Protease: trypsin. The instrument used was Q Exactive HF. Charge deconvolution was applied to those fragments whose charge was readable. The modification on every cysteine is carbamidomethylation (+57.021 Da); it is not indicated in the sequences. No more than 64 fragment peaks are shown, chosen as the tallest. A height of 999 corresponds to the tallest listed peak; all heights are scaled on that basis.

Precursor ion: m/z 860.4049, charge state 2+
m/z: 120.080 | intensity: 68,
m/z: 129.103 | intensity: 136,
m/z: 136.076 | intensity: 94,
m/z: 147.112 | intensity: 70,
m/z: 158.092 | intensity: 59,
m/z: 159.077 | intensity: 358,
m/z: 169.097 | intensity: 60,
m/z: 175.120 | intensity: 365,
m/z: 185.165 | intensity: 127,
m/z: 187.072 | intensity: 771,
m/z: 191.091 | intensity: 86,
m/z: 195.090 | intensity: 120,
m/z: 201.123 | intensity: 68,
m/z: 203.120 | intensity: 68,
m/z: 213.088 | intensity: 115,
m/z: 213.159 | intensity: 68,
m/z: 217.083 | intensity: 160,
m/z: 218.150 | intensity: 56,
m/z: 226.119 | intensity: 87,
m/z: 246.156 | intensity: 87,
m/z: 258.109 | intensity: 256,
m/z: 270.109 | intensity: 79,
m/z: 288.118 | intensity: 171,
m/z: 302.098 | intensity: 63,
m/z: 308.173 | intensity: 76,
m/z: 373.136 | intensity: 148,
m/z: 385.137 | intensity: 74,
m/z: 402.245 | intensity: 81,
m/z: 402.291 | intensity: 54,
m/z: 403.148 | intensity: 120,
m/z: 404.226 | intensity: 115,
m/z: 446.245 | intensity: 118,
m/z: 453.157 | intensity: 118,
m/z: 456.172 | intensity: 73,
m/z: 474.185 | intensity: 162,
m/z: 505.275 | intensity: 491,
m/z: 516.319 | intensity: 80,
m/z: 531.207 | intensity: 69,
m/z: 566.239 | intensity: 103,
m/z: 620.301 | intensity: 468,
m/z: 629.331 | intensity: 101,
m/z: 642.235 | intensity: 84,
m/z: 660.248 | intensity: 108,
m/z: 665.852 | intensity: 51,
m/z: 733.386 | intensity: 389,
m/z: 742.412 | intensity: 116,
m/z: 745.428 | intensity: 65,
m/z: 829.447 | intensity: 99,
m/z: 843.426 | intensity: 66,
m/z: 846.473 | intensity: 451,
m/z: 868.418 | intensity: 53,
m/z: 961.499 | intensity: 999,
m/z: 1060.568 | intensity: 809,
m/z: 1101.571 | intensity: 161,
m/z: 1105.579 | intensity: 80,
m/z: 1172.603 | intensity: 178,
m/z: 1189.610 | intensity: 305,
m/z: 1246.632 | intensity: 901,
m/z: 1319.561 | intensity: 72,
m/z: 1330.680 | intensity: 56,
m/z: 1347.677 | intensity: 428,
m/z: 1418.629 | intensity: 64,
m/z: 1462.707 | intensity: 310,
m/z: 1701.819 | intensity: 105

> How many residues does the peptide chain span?
Number of residues: 17.

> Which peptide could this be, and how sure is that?
DAADTGEVDLLDTSAAR (0.99)

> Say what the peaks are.
y1-NH3	158.092
a2	159.077
y1	175.120
b2	187.072
internal DT	217.083
y2	246.156
b3	258.109
internal ADT-H2O	270.109
internal ADT	288.118
b4	373.136
internal DTGE	403.148
y4	404.226
b5-H2O	456.172
b5	474.185
y5	505.275
b6	531.207
y6	620.301
b7-H2O	642.235
b7	660.248
y7	733.386
y8-NH3	829.447
y8	846.473
y9	961.499
y10	1060.568
y11	1189.610
y12	1246.632
y13	1347.677
y14	1462.707

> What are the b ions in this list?
b2, b3, b4, b5, b6 and b7.

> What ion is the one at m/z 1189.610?
Peak at m/z 1189.610, assigned y11: the last 11 residues (EVDLLDTSAAR), charge 1+.